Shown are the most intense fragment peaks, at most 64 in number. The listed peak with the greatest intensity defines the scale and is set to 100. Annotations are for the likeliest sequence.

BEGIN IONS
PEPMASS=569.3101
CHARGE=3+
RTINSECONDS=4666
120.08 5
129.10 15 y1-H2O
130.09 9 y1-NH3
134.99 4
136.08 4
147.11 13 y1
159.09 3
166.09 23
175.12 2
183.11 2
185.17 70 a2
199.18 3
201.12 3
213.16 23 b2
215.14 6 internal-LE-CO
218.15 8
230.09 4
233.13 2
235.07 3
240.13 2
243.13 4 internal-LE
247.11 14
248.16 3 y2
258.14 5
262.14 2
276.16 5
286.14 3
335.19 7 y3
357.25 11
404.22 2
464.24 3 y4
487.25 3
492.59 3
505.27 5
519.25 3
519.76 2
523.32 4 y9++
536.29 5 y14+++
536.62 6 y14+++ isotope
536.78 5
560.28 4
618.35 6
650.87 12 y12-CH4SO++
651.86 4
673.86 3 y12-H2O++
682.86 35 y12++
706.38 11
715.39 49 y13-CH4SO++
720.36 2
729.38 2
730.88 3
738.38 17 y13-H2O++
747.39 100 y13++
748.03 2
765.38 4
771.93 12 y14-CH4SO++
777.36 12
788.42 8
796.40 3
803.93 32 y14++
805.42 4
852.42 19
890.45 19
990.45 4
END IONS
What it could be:
1) VLEGM[Oxidation]DVVRKVESTK [0.99]
Mods: oxidation on M5 | Calculated monoisotopic mass: 1704.9080 Da | Explained intensity: 65% | Backbone bonds with an ion: 8 of 14 | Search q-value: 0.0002 | Source protein: Peptidyl-prolyl cis-trans isomerase B (Ppib, P24369) | Organism: Mus musculus | Neutral mass: 1704.908 Da | Order not shown by the fragments: G4-D6, V7-V11

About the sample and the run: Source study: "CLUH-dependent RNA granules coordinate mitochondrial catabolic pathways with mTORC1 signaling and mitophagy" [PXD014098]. The sample was prepared from Mus musculus. Digestion enzyme: trypsin. The spectra come from Q Exactive, and fragmentation was by HCD.